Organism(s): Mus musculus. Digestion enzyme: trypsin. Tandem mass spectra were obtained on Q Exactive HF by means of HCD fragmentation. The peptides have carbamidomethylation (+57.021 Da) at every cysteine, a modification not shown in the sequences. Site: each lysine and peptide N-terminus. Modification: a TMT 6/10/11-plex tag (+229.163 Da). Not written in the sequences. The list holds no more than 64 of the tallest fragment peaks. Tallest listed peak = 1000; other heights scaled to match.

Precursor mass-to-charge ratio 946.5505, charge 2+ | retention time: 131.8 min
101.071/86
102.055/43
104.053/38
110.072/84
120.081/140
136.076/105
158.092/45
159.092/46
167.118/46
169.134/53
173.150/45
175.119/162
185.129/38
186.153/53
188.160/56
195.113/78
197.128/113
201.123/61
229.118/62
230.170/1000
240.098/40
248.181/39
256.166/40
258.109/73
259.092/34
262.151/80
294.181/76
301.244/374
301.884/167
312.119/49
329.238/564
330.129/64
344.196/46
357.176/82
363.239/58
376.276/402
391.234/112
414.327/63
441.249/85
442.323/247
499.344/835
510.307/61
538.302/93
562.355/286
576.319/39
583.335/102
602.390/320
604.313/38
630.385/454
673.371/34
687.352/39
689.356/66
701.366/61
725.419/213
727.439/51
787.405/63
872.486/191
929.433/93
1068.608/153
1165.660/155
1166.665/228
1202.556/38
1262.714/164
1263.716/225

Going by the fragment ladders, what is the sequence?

The precursor, m/z 946.5505 with charge state 2+, has neutral mass 1891.086 Da.

Reading the y ions from the C-terminus, with water plus a proton (19.018) as the start:
y1 376.276: +357.258 = K(+229.16)
y2 562.355: +186.079 = W
y3 725.419: +163.064 = Y
y4 872.486: +147.067 = F
y6 1068.608: +196.122 = perhaps P + V (order unknown)
y7 1165.660: +97.052 = P
y8 1262.714: +97.054 = P
From the last y ion to the intact peptide (MH+): 629.38 = residues left unassigned

b-ion series, N-terminus onward, starting at 1.007 (a proton):
b1 329.238: +328.231 = V with the terminal +229.16
b2 442.323: +113.085 = L/I
b3 499.344: +57.021 = G
b4 630.385: +131.041 = M
b5 727.439: +97.054 = P

So far the sequence reads VLGMPP[196.122]FYWK, with masses in place of the unread parts. Leu and Ile weigh the same, so both are written L.

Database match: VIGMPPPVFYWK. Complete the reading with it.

- PV: calculated 196.121, observed 196.122
The whole peptide comes to 1891.084 Da, against 1891.086 measured.

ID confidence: 0.99
Matched peaks: {"y1": 376.276, "y2": 562.355, "y3": 725.419, "y4": 872.486, "y6": 1068.608, "y7": 1165.660, "y7^2": 583.335, "y8": 1262.714, "b1": 329.238, "b2": 442.323, "b3": 499.344, "b4": 630.385, "b5": 727.439, "a1": 301.244, "a2": 414.327, "a4": 602.390, "int(PP-28)": 167.118, "int(PV-28)": 169.134, "int(PP)": 195.113, "int(PV)": 197.128, "int(PPV)": 294.181, "int(PVF)": 344.196, "int(PPPV)": 391.234, "int(PPVF)": 441.249, "int(PPPVF)": 538.302, "int(PPVFY)": 604.313, "int(PPPVFY)": 701.366, "imm M": 104.053, "imm F": 120.081, "imm Y": 136.076, "imm W": 159.092, "intact tag": 230.170, "y8 iso1": 1263.716}